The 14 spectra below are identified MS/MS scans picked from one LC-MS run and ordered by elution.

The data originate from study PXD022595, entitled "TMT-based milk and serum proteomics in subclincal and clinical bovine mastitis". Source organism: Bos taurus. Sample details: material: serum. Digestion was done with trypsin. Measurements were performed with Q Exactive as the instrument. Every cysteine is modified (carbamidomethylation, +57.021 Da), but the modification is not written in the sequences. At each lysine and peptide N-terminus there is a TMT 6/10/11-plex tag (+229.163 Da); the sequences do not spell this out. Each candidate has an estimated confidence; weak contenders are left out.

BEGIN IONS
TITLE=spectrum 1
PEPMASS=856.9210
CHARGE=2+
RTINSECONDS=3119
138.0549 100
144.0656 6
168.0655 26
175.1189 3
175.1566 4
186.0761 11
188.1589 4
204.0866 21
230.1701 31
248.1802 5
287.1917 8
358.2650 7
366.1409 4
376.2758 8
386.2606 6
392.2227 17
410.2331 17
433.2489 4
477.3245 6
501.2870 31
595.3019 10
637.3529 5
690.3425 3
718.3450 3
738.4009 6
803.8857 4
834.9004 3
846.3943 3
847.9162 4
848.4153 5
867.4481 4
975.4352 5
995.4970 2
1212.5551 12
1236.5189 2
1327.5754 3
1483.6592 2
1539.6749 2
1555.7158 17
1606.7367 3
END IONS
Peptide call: GVDGCQETCTK
Confidence in the match: 0.99
Next best: -
Elemental formula: C63[13C]8H119N17[15N]2O25S2
Explained intensity: 37%
Backbone bonds with an ion: 9 of 10
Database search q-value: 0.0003
Protein's organism: Bos taurus
Annotated peaks: 376.2758 (y1+), 477.3245 (y2+), 637.3529 (y3+), 738.4009 (y4+), 867.4481 (y5+), 995.4970 (y6+), 1212.5551 (y8+), 1327.5754 (y9+), 287.1917 (b1+), 386.2606 (b2+), 501.2870 (b3+), 718.3450 (b5+), 846.3943 (b6+), 975.4352 (b7+), 1236.5189 (b9+), 358.2650 (a2+), 690.3425 (a5+), 847.9162 (precursor-H2O++), 848.4153 (precursor-NH3++), 230.1701 (intact tag)

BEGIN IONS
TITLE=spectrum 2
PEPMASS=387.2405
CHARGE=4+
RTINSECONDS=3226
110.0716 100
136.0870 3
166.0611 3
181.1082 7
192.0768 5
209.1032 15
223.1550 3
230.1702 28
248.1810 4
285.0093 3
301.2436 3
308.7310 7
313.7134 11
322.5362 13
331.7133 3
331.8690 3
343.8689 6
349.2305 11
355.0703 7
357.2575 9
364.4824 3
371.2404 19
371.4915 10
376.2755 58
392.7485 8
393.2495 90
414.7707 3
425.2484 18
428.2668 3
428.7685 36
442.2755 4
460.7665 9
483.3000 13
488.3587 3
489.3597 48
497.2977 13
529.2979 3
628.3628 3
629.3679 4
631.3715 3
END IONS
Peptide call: M(+15.99)KDAHLK
Confidence in the match: 0.98
Next best: -
Elemental formula: C60[13C]12H123N14[15N]3O17S
Explained intensity: 57%
Backbone bonds with an ion: 4 of 6
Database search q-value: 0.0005
Protein's organism: Bos taurus
Annotated peaks: 376.2755 (y1+), 489.3597 (y2+), 313.7134 (y3++), 349.2305 (y4++), 425.2484 (b3++), 460.7665 (b4++), 529.2979 (b5++), 371.2404 (precursor-CH4SO++++), 181.1082 (int(AH-CO)), 209.1032 (int(AH)), 110.0716 (H immonium), 230.1702 (intact tag), 371.4915 (precursor-CH4SO++++ isotope)

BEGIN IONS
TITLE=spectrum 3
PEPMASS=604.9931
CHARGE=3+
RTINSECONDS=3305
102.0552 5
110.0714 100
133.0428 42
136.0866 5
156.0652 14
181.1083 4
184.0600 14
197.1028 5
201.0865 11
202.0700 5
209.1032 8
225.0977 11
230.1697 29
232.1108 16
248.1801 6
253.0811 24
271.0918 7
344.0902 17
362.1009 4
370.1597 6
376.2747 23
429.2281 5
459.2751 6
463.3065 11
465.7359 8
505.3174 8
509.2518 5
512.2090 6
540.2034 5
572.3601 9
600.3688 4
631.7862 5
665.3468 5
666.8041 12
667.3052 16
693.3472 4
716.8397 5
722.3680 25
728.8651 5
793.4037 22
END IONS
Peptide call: QTLPGTEPCHSK
Confidence in the match: 0.99
Next best: -
Elemental formula: C72[13C]8H131N19[15N]2O24S
Explained intensity: 45%
Backbone bonds with an ion: 6 of 11
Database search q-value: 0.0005
Protein's organism: Bos taurus
Annotated peaks: 376.2747 (y1+), 463.3065 (y2+), 600.3688 (y3+), 429.2281 (y5++), 459.2751 (b2+), 572.3601 (b3+), 102.0552 (E immonium), 110.0714 (H immonium), 133.0428 (C(cam) immonium), 230.1697 (intact tag)

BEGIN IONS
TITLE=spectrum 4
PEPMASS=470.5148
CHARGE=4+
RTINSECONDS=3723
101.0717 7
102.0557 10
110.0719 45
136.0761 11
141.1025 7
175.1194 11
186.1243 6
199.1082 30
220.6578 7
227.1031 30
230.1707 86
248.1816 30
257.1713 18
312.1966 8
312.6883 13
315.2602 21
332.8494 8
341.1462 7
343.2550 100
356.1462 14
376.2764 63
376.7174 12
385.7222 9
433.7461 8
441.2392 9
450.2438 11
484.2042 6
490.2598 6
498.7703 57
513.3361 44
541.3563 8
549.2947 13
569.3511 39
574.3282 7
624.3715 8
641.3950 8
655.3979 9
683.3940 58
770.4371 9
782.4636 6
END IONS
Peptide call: LPENVTPEEQHK
Confidence in the match: 0.99
Next best: -
Elemental formula: C77[13C]8H137N19[15N]2O26
Explained intensity: 89%
Backbone bonds with an ion: 10 of 11
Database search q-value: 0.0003
Annotated peaks: 376.2764 (y1+), 513.3361 (y2+), 257.1713 (y2++), 641.3950 (y3+), 770.4371 (y4+), 385.7222 (y4++), 450.2438 (y5++), 498.7703 (y6++), 332.8494 (y6+++), 549.2947 (y7++), 343.2550 (b1+), 569.3511 (b3+), 683.3940 (b4+), 782.4636 (b5+), 624.3715 (y3-NH3+), 312.6883 (y3-NH3++), 376.7174 (y4-H2O++), 441.2392 (y5-H2O++), 490.2598 (y6-NH3++), 315.2602 (a1+), 541.3563 (a3+), 655.3979 (a4+), 199.1082 (int(TP)), 227.1031 (int(PE)), 341.1462 (int(PEN)), 356.1462 (int(PEE)), 484.2042 (int(PEEQ)), 101.0717 (Q immonium), 102.0557 (E immonium), 110.0719 (H immonium), 230.1707 (intact tag)

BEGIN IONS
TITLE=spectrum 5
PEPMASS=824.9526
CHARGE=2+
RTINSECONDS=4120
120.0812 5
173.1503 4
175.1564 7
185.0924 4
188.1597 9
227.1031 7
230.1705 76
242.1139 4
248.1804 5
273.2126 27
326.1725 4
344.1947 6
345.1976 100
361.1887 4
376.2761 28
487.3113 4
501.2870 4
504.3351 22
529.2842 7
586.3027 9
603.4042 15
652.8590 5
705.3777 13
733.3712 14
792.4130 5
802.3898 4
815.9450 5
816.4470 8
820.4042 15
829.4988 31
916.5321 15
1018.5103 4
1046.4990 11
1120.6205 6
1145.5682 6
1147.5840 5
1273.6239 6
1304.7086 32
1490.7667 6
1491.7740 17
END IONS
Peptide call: DPSGFSPEVQK
Confidence in the match: 0.99
Next best: -
Elemental formula: C68[13C]8H119N15[15N]2O23
Explained intensity: 84%
Backbone bonds with an ion: 8 of 10
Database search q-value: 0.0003
Protein's organism: Bos taurus
Annotated peaks: 376.2761 (y1+), 504.3351 (y2+), 603.4042 (y3+), 829.4988 (y5+), 916.5321 (y6+), 1120.6205 (y8+), 1304.7086 (y10+), 652.8590 (y10++), 345.1976 (b1+), 529.2842 (b3+), 586.3027 (b4+), 733.3712 (b5+), 820.4042 (b6+), 1046.4990 (b8+), 1145.5682 (b9+), 1273.6239 (b10+), 487.3113 (y2-NH3+), 802.3898 (b6-H2O+), 501.2870 (a3+), 705.3777 (a5+), 792.4130 (a6+), 1018.5103 (a8+), 815.9450 (precursor-H2O++), 185.0924 (int(PS)), 227.1031 (int(PE)), 242.1139 (int(PSG)), 326.1725 (int(PEV)), 120.0812 (F immonium), 230.1705 (intact tag), 816.4470 (precursor-H2O++ isotope)

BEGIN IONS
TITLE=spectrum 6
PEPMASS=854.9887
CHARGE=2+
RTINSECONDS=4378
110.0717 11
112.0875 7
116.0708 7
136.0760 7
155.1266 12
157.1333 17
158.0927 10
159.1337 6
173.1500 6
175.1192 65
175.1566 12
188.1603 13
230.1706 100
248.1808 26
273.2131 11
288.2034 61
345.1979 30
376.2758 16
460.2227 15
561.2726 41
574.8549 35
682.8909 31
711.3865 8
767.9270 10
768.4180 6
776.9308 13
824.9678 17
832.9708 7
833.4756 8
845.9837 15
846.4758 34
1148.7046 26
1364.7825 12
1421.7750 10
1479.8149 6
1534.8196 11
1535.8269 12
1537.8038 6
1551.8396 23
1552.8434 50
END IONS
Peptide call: DTDFKLNELR
Confidence in the match: 0.90
Next best: -
Elemental formula: C70[13C]8H127N17[15N]2O23
Explained intensity: 61%
Backbone bonds with an ion: 4 of 9
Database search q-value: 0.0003
Protein's organism: Bos taurus
Annotated peaks: 175.1192 (y1+), 288.2034 (y2+), 1148.7046 (y7+), 574.8549 (y7++), 1364.7825 (y9+), 682.8909 (y9++), 345.1979 (b1+), 561.2726 (b3+), 1421.7750 (b8+), 711.3865 (b8++), 767.9270 (b9++), 158.0927 (y1-NH3+), 845.9837 (precursor-H2O++), 846.4758 (precursor-NH3++), 112.0875 (R-NH3 immonium), 230.1706 (intact tag)

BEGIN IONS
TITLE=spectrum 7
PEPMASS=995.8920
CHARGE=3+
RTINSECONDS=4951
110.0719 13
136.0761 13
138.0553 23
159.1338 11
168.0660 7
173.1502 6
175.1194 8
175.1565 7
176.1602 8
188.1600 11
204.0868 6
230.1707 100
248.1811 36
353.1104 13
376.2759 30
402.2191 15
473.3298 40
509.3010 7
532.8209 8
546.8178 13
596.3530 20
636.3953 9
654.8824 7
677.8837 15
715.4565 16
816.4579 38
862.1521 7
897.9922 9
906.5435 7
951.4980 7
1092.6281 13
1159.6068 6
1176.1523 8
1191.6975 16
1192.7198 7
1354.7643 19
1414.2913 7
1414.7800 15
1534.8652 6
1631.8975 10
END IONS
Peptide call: GDKFWVYPPEKGEEYPK
Confidence in the match: 0.99
Next best: -
Elemental formula: C131[13C]16H217N25[15N]4O36
Explained intensity: 64%
Backbone bonds with an ion: 11 of 16
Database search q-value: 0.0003
Protein's organism: Bos taurus
Annotated peaks: 376.2759 (y1+), 473.3298 (y2+), 636.3953 (y3+), 951.4980 (y6+), 654.8824 (y7++), 1534.8652 (y9+), 1631.8975 (y10+), 816.4579 (y10++), 897.9922 (y11++), 862.1521 (y15+++), 402.2191 (b2+), 906.5435 (b4+), 1092.6281 (b5+), 546.8178 (b5++), 1191.6975 (b6+), 596.3530 (b6++), 1354.7643 (b7+), 677.8837 (b7++), 136.0761 (Y immonium), 230.1707 (intact tag)

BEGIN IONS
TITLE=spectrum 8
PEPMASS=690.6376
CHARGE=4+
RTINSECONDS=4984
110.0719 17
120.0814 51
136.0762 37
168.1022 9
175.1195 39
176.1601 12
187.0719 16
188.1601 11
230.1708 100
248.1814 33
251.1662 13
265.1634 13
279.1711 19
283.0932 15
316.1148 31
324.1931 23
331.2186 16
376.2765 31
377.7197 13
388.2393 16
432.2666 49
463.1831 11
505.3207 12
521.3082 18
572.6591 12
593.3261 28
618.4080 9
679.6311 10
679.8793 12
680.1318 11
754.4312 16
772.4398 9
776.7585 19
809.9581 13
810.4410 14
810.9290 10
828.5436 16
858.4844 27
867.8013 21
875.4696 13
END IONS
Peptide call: TTPPQLDTDRSYFLYSKLR
Confidence in the match: 0.90
Next best: -
Elemental formula: C120[13C]8H201N29[15N]2O36
Explained intensity: 43%
Backbone bonds with an ion: 5 of 18
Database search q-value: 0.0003
Annotated peaks: 175.1195 (y1+), 521.3082 (y10+++), 776.7585 (y17+++), 810.4410 (y18+++), 331.2186 (b1+), 432.2666 (b2+), 754.4312 (b5+), 120.0814 (F immonium), 136.0762 (Y immonium), 230.1708 (intact tag)

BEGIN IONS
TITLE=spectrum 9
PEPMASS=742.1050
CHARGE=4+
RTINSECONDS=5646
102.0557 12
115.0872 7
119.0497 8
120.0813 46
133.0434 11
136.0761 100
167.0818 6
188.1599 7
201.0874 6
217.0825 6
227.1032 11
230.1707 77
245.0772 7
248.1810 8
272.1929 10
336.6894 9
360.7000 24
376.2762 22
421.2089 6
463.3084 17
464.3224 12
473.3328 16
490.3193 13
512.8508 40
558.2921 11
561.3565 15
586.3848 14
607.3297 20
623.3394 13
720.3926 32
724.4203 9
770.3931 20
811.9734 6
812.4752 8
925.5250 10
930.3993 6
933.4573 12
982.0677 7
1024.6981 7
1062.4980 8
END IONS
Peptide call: VYDYYETDEFAVAEYSAPCSK
Confidence in the match: 0.90
Next best: -
Elemental formula: C129[13C]8H195N25[15N]2O44S
Explained intensity: 64%
Backbone bonds with an ion: 8 of 20
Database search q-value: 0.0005
Protein's organism: Bos taurus
Annotated peaks: 376.2762 (y1+), 463.3084 (y2+), 623.3394 (y3+), 720.3926 (y4+), 360.7000 (y4++), 607.3297 (b3+), 770.3931 (b4+), 933.4573 (b5+), 1062.4980 (b6+), 201.0874 (int(AE)), 217.0825 (int(TD)), 245.0772 (int(DE)), 102.0557 (E immonium), 120.0813 (F immonium), 133.0434 (C(cam) immonium), 136.0761 (Y immonium), 230.1707 (intact tag)

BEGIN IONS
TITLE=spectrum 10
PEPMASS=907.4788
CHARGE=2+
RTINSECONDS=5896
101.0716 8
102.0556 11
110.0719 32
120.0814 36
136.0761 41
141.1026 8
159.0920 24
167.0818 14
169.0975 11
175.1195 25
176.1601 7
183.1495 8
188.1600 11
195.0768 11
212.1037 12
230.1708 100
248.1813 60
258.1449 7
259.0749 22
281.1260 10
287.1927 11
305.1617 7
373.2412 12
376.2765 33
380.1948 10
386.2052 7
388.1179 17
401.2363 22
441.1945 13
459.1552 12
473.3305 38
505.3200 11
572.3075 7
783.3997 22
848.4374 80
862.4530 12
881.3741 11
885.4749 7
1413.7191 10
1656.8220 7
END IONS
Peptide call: GNPGSTWLTSYVFR
Confidence in the match: 0.90
Next best: -
Elemental formula: C81[13C]4H125N20[15N]O23
Explained intensity: 36%
Backbone bonds with an ion: 3 of 13
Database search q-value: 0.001
Protein's organism: Bos taurus
Annotated peaks: 175.1195 (y1+), 1413.7191 (y12+), 287.1927 (b1+), 401.2363 (b2+), 305.1617 (y2-NH3+), 373.2412 (a2+), 120.0814 (F immonium), 136.0761 (Y immonium), 159.0920 (W immonium), 230.1708 (intact tag)

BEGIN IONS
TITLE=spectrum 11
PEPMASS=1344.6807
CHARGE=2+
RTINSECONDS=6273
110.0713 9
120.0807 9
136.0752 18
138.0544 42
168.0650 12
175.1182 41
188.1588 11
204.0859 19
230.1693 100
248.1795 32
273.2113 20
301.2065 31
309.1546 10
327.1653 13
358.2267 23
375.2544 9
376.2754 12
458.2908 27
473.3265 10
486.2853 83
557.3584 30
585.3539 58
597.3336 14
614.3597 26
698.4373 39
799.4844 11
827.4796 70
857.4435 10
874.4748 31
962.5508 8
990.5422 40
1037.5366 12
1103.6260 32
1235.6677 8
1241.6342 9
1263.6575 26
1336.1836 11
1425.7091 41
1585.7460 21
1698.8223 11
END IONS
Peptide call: AGQVLEYLCPSGFYPYPTQIR
Confidence in the match: 0.90
Next best: -
Elemental formula: C122[13C]4H187N28[15N]O34S
Explained intensity: 84%
Backbone bonds with an ion: 14 of 20
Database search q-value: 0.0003
Protein's organism: Bos taurus
Annotated peaks: 175.1182 (y1+), 614.3597 (y5+), 874.4748 (y7+), 1037.5366 (y8+), 1241.6342 (y10+), 1425.7091 (y12+), 1585.7460 (y13+), 1698.8223 (y14+), 301.2065 (b1+), 358.2267 (b2+), 486.2853 (b3+), 585.3539 (b4+), 698.4373 (b5+), 827.4796 (b6+), 990.5422 (b7+), 1103.6260 (b8+), 1263.6575 (b9+), 597.3336 (y5-NH3+), 857.4435 (y7-NH3+), 273.2113 (a1+), 458.2908 (a3+), 557.3584 (a4+), 799.4844 (a6+), 962.5508 (a7+), 1235.6677 (a9+), 309.1546 (int(PTQ-H2O)), 327.1653 (int(PTQ)), 120.0807 (F immonium), 136.0752 (Y immonium), 230.1693 (intact tag)

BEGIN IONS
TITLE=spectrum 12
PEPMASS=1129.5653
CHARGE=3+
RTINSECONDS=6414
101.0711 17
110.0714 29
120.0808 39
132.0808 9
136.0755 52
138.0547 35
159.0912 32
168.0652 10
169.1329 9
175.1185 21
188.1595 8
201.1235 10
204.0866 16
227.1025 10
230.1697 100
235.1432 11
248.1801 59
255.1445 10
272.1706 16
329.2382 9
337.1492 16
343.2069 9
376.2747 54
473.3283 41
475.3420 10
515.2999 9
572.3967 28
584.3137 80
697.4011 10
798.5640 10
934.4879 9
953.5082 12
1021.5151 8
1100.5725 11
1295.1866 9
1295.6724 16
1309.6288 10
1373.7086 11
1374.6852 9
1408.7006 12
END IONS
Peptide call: VSITCSGSSSNVGTGNYVTWFQQIPGSAPR
Confidence in the match: 0.90
Next best: -
Elemental formula: C144[13C]4H229N40[15N]O48S
Explained intensity: 52%
Backbone bonds with an ion: 12 of 29
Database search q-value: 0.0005
Protein's organism: Bos taurus
Annotated peaks: 175.1185 (y1+), 272.1706 (y2+), 343.2069 (y3+), 584.3137 (y6+), 697.4011 (y7+), 953.5082 (y9+), 1100.5725 (y10+), 329.2382 (b1+), 934.4879 (b7+), 1021.5151 (b8+), 1309.6288 (b11+), 1408.7006 (b12+), 255.1445 (y2-NH3+), 101.0711 (Q immonium), 120.0808 (F immonium), 136.0755 (Y immonium), 159.0912 (W immonium), 230.1697 (intact tag)

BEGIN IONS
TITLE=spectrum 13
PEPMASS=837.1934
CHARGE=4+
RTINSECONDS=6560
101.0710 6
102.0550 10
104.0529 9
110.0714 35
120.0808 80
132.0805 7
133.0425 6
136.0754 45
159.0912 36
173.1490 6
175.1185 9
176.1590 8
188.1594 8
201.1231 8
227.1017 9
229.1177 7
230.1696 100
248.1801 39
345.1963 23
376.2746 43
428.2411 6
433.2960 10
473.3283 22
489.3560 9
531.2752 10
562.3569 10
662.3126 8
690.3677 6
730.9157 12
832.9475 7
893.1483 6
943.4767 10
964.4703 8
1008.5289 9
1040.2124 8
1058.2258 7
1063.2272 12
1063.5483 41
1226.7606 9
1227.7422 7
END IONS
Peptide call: DWMTESFSSLKDYWSSFKGK
Confidence in the match: 0.90
Next best: -
Elemental formula: C144[13C]16H237N29[15N]4O42S
Explained intensity: 58%
Backbone bonds with an ion: 6 of 19
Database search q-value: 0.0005
Protein's organism: Bos taurus
Annotated peaks: 376.2746 (y1+), 433.2960 (y2+), 730.9157 (y8++), 345.1963 (b1+), 531.2752 (b2+), 662.3126 (b3+), 943.4767 (b12++), 201.1231 (int(SL)), 562.3569 (int(FKG)), 102.0550 (E immonium), 104.0529 (M immonium), 120.0808 (F immonium), 136.0754 (Y immonium), 159.0912 (W immonium), 230.1696 (intact tag)

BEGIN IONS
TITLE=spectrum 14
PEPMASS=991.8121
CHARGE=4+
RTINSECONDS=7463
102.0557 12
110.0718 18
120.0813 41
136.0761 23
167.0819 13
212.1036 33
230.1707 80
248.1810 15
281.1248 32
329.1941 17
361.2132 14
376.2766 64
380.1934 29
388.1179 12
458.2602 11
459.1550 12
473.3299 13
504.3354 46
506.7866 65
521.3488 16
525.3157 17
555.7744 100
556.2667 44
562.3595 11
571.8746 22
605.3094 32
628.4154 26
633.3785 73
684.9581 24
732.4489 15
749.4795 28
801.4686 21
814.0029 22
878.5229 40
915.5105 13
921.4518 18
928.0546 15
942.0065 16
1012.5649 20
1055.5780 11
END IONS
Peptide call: MPKIITILEEEVQVSVCGLYTYGKPVPGR
Confidence in the match: 0.90
Next best: -
Elemental formula: C172[13C]12H302N39[15N]3O49S2
Explained intensity: 35%
Backbone bonds with an ion: 13 of 28
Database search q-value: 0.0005
Protein's organism: Bos taurus
Annotated peaks: 329.1941 (y3+), 525.3157 (y5+), 942.0065 (y15++), 1055.5780 (y17++), 361.2132 (b1+), 458.2602 (b2+), 521.3488 (b5++), 571.8746 (b6++), 628.4154 (b7++), 684.9581 (b8++), 749.4795 (b9++), 814.0029 (b10++), 878.5229 (b11++), 928.0546 (b12++), 102.0557 (E immonium), 136.0761 (Y immonium), 230.1707 (intact tag)